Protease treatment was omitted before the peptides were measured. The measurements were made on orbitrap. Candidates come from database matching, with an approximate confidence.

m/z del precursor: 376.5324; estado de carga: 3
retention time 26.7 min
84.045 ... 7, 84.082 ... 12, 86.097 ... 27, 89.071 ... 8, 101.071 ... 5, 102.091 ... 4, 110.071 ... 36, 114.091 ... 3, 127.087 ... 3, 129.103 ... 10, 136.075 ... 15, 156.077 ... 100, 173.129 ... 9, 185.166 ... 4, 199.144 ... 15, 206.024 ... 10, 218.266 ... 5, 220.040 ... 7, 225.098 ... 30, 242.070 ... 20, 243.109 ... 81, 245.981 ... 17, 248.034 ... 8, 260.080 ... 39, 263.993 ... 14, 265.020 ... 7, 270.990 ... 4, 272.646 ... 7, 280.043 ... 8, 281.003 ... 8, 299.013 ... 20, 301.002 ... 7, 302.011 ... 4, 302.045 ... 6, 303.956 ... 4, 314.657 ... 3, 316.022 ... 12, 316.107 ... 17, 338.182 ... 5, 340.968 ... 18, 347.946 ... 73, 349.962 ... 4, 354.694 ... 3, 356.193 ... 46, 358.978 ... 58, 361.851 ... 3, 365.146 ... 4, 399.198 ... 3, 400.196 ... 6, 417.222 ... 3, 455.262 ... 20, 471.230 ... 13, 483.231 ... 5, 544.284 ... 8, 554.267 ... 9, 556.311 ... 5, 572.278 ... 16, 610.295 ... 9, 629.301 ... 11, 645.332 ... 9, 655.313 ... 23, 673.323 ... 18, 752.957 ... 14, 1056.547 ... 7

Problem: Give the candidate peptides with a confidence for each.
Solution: AQRDTTVISH (99%)

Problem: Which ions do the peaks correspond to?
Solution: imm. Q-NH3 at 84.05 | imm. L/I at 86.10 | imm. Q at 101.07 | imm. H at 110.07 | y1 at 156.08 | y2-H2O at 225.10 | y2 at 243.11 | y3-H2O at 338.18 | y3 at 356.19 | internal QRD at 400.20 | y4 at 455.26 | b4 at 471.23 | a5 at 544.28 | b5-H2O at 554.27 | y5 at 556.31 | b5 at 572.28 | a6 at 645.33 | b6-H2O at 655.31 | b6 at 673.32 | y9 at 1056.55